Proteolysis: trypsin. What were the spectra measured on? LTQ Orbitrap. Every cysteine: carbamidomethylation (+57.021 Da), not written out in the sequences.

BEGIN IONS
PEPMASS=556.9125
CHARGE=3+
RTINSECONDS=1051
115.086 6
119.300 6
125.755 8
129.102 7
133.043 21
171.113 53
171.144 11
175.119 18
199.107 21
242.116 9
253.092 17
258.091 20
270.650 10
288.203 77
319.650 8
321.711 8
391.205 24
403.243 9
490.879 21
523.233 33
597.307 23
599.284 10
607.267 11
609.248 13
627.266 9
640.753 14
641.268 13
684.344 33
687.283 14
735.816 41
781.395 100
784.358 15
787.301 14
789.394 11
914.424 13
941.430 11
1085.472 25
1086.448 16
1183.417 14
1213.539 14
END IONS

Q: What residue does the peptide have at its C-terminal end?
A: Arginine, written R.

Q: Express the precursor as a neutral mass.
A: Using (m/z − 1.00728) × 3, the mass is 1667.716 Da.

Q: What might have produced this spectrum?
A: TPPCQGSCPSGHDIR
Confidence: 99%
Other possibilities: nothing close

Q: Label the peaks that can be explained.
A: y7 at 781.395, y2 at 288.203, a2 at 171.113, y13^2 at 735.816, y6 at 684.344, y14^3 at 523.233, y10 at 1085.472, y7^2 at 391.205, y5 at 597.307, y13^3 at 490.879, b2 at 199.107, imm C(cam) at 133.043, internal-PC at 258.091, y1 at 175.119, internal-HD at 253.092, y11 at 1213.539, y12^2 at 687.283, b6 at 641.268, y8 at 941.430, y11^2 at 607.267, y4^2 at 270.650